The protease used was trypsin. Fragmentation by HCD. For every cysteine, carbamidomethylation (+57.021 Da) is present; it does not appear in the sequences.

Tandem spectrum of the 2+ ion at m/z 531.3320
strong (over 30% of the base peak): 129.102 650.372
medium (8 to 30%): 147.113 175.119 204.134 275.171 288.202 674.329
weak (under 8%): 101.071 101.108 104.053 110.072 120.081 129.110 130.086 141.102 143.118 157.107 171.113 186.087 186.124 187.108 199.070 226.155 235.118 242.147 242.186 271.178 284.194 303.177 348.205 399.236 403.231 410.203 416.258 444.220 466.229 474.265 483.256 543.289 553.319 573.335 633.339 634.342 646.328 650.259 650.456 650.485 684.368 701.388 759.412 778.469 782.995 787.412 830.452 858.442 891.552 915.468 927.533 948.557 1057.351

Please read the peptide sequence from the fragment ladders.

The precursor appears at m/z 531.3320 with charge 2+; its neutral mass is 1060.649 Da.

y series, reading in from the C-terminus, initial value water plus a proton (19.018):
y1 175.119: +156.101 = R
y2 303.177: +128.058 = Q
y3 416.258: +113.081 = L/I
y4 553.319: +137.061 = H
y5 650.372: +97.053 = P
y6 778.469: +128.097 = K
y7 891.552: +113.083 = L/I
Beyond the last y ion, up to the whole peptide (MH+): 170.10 = a gap, perhaps A + V, or G + L/I

b ions in order from the N-terminus, measured from a proton (1.007):
b2 171.113: +170.106 = a gap, perhaps A + V, or G + L/I
b3 284.194: +113.081 = L/I

Together the steps give [gap 170.106]LKPHLQR, with each open stretch written as its mass. L is written for L/I.

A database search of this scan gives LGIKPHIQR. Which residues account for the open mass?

LG accounts for the 170.106 gap (calc. 170.106).
Total: 1060.651 Da calculated, 1060.649 Da from the precursor.

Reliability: 99%
Fragment matches:
  175.119 y1
  303.177 y2
  416.258 y3
  553.319 y4
  650.372 y5
  778.469 y6
  891.552 y7
  171.113 b2
  284.194 b3
  157.107 y1-H2O
  399.236 y3-NH3
  633.339 y5-NH3
  143.118 a2
  348.205 PHI internal
  101.071 immonium Q
  101.108 immonium K
  110.072 immonium H